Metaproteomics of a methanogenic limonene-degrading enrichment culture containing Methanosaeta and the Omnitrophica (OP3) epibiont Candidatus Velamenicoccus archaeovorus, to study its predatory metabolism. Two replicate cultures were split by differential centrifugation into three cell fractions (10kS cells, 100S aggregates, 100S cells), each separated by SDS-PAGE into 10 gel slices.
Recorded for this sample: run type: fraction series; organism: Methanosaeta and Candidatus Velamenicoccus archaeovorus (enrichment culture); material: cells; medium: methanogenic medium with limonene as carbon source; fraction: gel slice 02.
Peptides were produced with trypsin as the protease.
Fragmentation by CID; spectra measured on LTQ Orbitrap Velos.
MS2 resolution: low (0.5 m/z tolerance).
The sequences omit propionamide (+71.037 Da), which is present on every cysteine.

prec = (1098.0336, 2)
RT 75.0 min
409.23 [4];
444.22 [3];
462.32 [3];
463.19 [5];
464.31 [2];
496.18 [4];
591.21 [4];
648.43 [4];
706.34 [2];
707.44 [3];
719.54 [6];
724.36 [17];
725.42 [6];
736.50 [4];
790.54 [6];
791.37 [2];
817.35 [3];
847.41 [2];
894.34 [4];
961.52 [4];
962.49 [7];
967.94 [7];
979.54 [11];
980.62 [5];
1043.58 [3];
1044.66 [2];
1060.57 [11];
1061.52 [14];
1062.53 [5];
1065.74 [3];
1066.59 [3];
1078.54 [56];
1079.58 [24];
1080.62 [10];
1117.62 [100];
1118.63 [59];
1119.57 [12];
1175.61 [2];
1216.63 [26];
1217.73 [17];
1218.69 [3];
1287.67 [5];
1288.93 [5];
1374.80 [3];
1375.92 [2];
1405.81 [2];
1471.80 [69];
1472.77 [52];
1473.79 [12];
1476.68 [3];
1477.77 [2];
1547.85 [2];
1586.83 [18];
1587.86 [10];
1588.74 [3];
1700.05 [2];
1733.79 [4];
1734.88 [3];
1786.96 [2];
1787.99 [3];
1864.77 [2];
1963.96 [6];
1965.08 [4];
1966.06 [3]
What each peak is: 462.32 (y4), 648.43 (y5 +W), 719.54 (y6 +A), 790.54 (y7 +A), 1117.62 (y10 +PTE), 1216.63 (y11 +V), 1287.67 (y12 +A), 1374.80 (y13 +S), 1471.80 (y14 +P), 736.50 (y14^2+), 1586.83 (y15 +D), 1700.05 (y16 +L), 1786.96 (y17 +S), 409.23 (b3 +NFF), 496.18 (b4 +S), 724.36 (b6 +LD), 979.54 (b9 +PSA), 1078.54 (b10 +V), 1175.61 (b11 +P), 1405.81 (b13 +TE), 1476.68 (b14 +A), 1547.85 (b15 +A), 1733.79 (b16 +W), 1864.77 (b17 +M), 1963.96 (b18 +V), 444.22 (y4-H2O), 591.21 (b5-H2O), 706.34 (b6-H2O), 707.44 (b6-NH3), 961.52 (b9-H2O), 962.49 (b9-NH3), 1060.57 (b10-H2O), 1061.52 (b10-NH3), 725.42 (b6 M+1), 791.37 (y7 M+1), 980.62 (b9 M+1), 1062.53 (b10-NH3 M+1), 1079.58 (b10 M+1), 1118.63 (y10 M+1), 1217.73 (y11 M+1), 1375.92 (y13 M+1), 1472.77 (y14 M+1), 1477.77 (b14 M+1), 1587.86 (y15 M+1), 1734.88 (b16 M+1), 1787.99 (y17 M+1), 1965.08 (b18 M+1)
Peptide: NFFSLDPSAVPTEAAWMVGR
How sure: confident
PTMs: none
Chemical formula: C100H147N25O29S
Error: +0.4 ppm
Share of listed intensity explained: 88%
Bonds covered: 15 of 19
Stretches of unproven order: N1-F3, T12-E13, G19-R20